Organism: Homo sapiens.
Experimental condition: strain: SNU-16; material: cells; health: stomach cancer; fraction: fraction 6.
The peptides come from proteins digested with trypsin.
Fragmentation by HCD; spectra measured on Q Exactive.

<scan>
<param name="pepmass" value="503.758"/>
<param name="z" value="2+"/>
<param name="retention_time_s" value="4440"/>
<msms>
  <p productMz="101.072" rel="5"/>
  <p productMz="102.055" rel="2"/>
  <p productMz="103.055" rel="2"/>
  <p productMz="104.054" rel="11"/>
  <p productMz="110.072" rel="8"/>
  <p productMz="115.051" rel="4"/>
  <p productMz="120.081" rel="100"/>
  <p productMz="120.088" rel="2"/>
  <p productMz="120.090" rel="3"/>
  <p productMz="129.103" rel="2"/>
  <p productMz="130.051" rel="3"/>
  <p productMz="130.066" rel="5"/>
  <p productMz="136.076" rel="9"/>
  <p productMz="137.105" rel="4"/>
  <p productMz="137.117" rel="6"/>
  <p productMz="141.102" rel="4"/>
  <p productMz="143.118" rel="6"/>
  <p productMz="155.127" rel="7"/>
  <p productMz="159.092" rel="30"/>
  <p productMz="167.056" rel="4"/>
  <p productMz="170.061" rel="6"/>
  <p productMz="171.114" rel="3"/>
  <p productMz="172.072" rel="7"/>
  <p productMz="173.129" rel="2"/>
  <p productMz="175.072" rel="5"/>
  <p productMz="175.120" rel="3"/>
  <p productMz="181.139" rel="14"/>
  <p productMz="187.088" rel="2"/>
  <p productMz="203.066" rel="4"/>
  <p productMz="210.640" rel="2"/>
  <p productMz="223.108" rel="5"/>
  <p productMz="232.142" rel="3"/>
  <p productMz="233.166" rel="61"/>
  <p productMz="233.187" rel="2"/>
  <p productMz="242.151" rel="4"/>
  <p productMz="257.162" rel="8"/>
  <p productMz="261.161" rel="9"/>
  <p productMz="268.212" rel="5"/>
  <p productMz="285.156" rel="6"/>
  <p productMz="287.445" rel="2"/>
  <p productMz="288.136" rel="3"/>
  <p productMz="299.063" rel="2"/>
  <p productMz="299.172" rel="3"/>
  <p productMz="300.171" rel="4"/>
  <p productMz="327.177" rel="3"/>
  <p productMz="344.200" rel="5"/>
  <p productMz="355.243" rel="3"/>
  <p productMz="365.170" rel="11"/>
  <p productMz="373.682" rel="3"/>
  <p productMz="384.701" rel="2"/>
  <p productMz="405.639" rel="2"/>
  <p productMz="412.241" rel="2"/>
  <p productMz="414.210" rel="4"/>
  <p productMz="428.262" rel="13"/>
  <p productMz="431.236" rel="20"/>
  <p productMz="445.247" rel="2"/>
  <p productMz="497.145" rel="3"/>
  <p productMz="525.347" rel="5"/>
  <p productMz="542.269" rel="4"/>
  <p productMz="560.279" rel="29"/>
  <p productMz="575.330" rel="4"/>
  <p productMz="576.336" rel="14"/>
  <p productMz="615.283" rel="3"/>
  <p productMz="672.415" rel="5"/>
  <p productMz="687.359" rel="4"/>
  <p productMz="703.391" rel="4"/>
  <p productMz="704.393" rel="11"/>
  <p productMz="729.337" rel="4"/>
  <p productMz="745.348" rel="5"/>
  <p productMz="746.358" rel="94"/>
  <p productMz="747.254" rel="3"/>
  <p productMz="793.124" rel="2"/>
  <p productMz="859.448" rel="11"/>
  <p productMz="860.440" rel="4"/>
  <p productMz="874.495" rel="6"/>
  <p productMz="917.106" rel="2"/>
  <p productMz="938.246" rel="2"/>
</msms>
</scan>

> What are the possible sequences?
{"FLWESYR(+6.02)": "99%"}

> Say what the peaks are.
imm. E = 102.06; imm. F = 120.08; imm. Y = 136.08; imm. W = 159.09; y1 = 181.14; a2 = 233.17; b2 = 261.16; int(LW) = 300.17; y2-NH3 = 327.18; y2 = 344.20; y5-NH3^2 = 365.17; y5^2 = 373.68; y3-NH3 = 414.21; y3 = 431.24; y4-H2O = 542.27; y4 = 560.28; y5-NH3 = 729.34; y5 = 746.36; y6 = 859.45

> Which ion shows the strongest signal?
At m/z 120.081: imm. F, corresponding to the immonium ion of phenylalanine.